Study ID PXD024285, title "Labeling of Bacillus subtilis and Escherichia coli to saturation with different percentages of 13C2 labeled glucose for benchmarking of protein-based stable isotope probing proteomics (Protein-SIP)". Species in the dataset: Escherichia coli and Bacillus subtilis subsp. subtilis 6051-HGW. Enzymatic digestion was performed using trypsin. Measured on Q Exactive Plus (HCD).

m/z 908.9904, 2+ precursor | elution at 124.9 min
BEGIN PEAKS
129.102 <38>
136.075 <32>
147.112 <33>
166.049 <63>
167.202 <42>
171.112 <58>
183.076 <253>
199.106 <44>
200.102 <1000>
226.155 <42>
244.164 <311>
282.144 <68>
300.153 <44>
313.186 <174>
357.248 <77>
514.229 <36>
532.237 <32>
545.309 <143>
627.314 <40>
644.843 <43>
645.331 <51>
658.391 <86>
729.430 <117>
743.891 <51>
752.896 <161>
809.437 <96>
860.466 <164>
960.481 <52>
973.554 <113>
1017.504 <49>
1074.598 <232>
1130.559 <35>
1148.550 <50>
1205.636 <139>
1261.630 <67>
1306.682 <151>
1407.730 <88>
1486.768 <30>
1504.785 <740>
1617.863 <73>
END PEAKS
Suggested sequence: AQLPTTMTLMALGMLPK (confidence 0.99)
Modifications: none; Precursor mass error: +0.1 ppm; Intensity explained: 91%; Cleavages seen: 14 of 16; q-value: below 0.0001; From protein: Acetolactate synthase isozyme 1 large subunit (ilvB, P08142); Protein's organism: Escherichia coli; Observed mass: 1815.966 Da; Order not shown by the fragments: A1-Q2, G13-M14
Annotated peaks: y1 at 147.112, y2 at 244.164, y3 at 357.248, y5 at 545.309, y6 at 658.391, y7 at 729.430, y8 at 860.466, y9 at 973.554, y10 at 1074.598, y11 at 1205.636, y12 at 1306.682, y13 at 1407.730, y14 at 1504.785, y14(2+) at 752.896, y15 at 1617.863, y15(2+) at 809.437, b2 at 200.102, b3 at 313.186, y1-18 at 129.102, y2-18 at 226.155, y12-18(2+) at 644.843, y12-17(2+) at 645.331, y14-18 at 1486.768, y14-18(2+) at 743.891, b2-17 at 183.076, internal LG at 171.112, internal PT at 199.106, internal PTT-18 at 282.144, internal PTT at 300.153, internal PTTMT at 532.237